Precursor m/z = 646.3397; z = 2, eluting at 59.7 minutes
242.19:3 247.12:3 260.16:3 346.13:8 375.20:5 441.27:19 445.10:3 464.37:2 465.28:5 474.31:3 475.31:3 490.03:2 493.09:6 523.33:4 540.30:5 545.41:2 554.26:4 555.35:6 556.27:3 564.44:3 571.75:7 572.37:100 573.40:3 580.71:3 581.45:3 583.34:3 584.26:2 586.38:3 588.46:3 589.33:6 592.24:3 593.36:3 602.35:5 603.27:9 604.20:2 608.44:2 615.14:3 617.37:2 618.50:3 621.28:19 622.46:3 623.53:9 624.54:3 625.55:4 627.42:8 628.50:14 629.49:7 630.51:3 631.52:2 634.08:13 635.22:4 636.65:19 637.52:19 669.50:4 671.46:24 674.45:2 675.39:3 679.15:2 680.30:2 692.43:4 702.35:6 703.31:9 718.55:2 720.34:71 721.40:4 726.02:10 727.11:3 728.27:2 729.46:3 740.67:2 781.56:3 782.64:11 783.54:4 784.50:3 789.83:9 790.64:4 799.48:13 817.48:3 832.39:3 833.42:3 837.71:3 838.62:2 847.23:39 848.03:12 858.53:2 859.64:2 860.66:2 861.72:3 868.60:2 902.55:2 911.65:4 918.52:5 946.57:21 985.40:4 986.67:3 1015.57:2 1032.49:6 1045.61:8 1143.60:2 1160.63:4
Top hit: MDVFQVPTNKL [very high]
Chemical formula: C58H94N14O17S
Monoisotopic mass: 1290.6642 Da
Backbone bonds with an ion: 8 of 10
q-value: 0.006
From protein: Protein translocase subunit SecA 1 (secA1, Q18CN0)
Residues: 386-396
Species: Clostridioides difficile
Precursor neutral mass: 1290.665 Da
Peptide ends: one end was not made by the enzyme
Residues the ladder does not order: M1-D2, K10-L11
Matched peaks: 572.37 [y5], 720.34 [b6], 671.46 [y6], 946.57 [y8], 637.52 [precursor-H2O++], 621.28 [b5], 799.48 [y7], 603.27 [b5-H2O], 703.31 [b6-NH3], 346.13 [b3], 1045.61 [y9], 702.35 [b6-H2O], 555.35 [y5-NH3], 1032.49 [b9], 918.52 [b8], 721.40 [b6 13C], 573.40 [y5 13C], 781.56 [y7-H2O], 817.48 [b7], 247.12 [b2], 260.16 [y2], 556.27 [y5-NH3 13C], 622.46 [b5 13C], 242.19 [y2-H2O], 1015.57 [b9-NH3]

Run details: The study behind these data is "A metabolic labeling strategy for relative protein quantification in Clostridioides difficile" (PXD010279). Organism of origin: Clostridioides difficile 630. The sample: strain: 630Δerm; material: cells; extract: cytosolic protein fraction; medium: brain heart infusion (BHI) complex medium; time: late exponential phase; internal standard: 15N-labelled cells grown on 15N-CDCM. Proteolysis: trypsin. Fragmentation: CID; instrument: LTQ Orbitrap Velos. Low-resolution MS/MS; allow 0.5 m/z on fragment masses.